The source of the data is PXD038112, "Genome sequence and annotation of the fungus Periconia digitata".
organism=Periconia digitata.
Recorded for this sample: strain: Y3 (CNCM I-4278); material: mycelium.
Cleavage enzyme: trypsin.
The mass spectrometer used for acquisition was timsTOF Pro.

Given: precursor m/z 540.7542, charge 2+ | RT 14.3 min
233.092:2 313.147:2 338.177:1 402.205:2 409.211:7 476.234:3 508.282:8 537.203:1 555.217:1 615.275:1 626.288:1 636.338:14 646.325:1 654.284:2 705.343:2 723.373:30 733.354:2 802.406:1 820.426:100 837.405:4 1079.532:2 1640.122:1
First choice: EMPSQVAYR (99%)
PTMs: none | Precursor mass error: -12.1 ppm | Share of listed intensity explained: 92% | Backbone bonds with an ion: 7 of 8 | Protein: Glutamate decarboxylase (PDIGIT_LOCUS9837, A0A9W4UKU9) | Organism: Periconia digitata | Measured neutral mass: 1079.494 Da | Residues whose order the peaks leave open: Y8-R9
Fragment ions:
233.092 2 a2
313.147 2 int PSQ
338.177 1 y2
402.205 2 y7-NH3++
409.211 7 y3
476.234 3 y8++
508.282 8 y4
537.203 1 none
555.217 1 b5-H2O
615.275 1 none
626.288 1 none
636.338 14 y5
646.325 1 none
654.284 2 b6-H2O
705.343 2 none
723.373 30 y6
733.354 2 none
802.406 1 y7-H2O
820.426 100 y7
837.405 4 none
1079.532 2 none
1640.122 1 none